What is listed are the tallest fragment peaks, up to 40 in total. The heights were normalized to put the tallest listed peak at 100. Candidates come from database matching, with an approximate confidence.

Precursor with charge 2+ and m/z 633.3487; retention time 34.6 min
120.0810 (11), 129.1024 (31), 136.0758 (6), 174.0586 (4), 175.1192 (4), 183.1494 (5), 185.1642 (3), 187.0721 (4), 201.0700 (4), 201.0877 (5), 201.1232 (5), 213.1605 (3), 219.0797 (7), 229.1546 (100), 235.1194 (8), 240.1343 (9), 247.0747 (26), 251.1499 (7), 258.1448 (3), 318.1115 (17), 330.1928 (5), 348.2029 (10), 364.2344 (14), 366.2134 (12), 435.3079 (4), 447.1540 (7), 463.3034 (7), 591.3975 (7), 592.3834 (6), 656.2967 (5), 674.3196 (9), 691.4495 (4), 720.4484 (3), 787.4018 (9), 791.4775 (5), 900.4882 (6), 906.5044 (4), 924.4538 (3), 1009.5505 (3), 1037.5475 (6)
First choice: MDAEKVLIHPL, near certain
Mods: none
Molecular formula: C57H96N14O16S
Calculated mass: 1264.6849 Da
Intensity explained: 73%
Cleavages seen: 8 of 10
Neutral mass: 1264.683 Da
Residues the ladder does not order: M1-D2, P10-L11
Assigned peaks: VL-CO internal at 185.16, DA internal at 187.07, AE internal at 201.09, VL internal at 213.16, a2 at 219.08, y2 at 229.15, HP internal at 235.12, EK-H2O internal at 240.13, b2 at 247.07, IH internal at 251.15, EK internal at 258.14, b3 at 318.11, y3-H2O at 348.20, LIH internal at 364.23, y3 at 366.21, b4 at 447.15, VLIH internal at 463.30, y5 at 592.38, b6 at 674.32, y6 at 691.45, b7 at 787.40, b8 at 900.49, a9 at 1009.55, b9 at 1037.55

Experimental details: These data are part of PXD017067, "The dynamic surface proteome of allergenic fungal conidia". Recorded for this sample: organism: Alternaria alternata; material: resting conidia. Protease for the digest: trypsin. Data acquired on Q Exactive.